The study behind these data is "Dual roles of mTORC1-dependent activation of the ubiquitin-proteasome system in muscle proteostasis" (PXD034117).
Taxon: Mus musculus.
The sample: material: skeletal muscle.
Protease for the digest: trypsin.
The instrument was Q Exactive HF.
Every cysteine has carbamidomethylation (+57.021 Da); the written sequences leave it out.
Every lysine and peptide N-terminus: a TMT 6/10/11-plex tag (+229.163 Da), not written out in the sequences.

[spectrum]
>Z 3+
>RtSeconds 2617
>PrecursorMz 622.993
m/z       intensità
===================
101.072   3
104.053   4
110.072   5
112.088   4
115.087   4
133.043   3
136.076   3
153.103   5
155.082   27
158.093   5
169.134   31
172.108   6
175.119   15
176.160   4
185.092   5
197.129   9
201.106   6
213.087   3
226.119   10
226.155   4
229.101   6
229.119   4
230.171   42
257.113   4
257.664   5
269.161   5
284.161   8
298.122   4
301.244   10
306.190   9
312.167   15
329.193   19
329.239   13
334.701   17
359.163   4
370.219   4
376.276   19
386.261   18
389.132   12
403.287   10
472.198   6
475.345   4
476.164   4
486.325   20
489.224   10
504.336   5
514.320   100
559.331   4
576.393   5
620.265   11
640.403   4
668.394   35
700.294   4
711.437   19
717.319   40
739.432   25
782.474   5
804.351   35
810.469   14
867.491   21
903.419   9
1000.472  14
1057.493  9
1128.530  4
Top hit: VGQPGAAGPVSPMCPGR
P(correct): 99%
Also possible: nothing close
PTMs: only the fixed ones | Formula: C76[13C]4H132N23[15N]O23S2 | Monoisotopic mass: 1865.9443 Da | Protein's organism: Mus musculus | Neutral mass: 1865.957 Da | Residues the ladder does not order: P4-G5, P15-G16
Matched peaks:
175.119 y1 +R
329.193 y3 +PG
489.224 y4 +C
620.265 y5 +M
717.319 y6 +P
359.163 y6(2+)
804.351 y7 +S
903.419 y8 +V
1000.472 y9 +P
1057.493 y10 +G
1128.530 y11 +A
329.239 b1 +V
386.261 b2 +G
514.320 b3 +Q
668.394 b5 +PG
739.432 b6 +A
810.469 b7 +A
867.491 b8 +G
158.093 y1-NH3
312.167 y3-NH3
472.198 y4-NH3
700.294 y6-NH3
301.244 a1
486.325 a3
640.403 a5
711.437 a6
782.474 a7
155.082 internal PG
169.134 internal PV-CO
185.092 internal SP
197.129 internal PV
201.106 internal PM-CO
226.119 internal QP
229.101 internal PM
284.161 internal PVS
389.132 internal PMC
476.164 internal SPMC
101.072 imm(Q)
104.053 imm(M)
112.088 imm(R-NH3)
133.043 imm(C(cam))
230.171 intact tag